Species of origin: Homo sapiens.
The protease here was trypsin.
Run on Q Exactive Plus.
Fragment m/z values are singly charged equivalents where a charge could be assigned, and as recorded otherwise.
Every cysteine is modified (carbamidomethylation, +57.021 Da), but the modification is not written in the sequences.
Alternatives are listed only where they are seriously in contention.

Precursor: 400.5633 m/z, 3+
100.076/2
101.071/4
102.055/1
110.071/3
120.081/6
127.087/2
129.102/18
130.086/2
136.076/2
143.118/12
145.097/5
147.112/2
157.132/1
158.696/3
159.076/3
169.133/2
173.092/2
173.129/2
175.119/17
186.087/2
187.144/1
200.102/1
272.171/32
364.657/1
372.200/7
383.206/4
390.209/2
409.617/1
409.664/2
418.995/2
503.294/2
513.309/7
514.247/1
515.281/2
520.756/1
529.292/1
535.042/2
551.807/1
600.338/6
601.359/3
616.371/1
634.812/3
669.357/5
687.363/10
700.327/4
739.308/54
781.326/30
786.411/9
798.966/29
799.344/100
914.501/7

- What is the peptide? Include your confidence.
  ATIKDASLQPR
Match confidence: high
Other candidates: -

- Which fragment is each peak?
  immonium Q 101.071
a2 145.097
b2 173.092
y1 175.119
y2 272.171
y3-17 383.206
y4 513.309
b5 529.292
b6 600.338
b7-18 669.357
b7 687.363
y7 786.411
y8 914.501

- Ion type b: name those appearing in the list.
  b2, b5, b6 and b7.

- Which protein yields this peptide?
  E3 ubiquitin-protein ligase RNF114 (RNF114, Q9Y508), residues 123 to 133.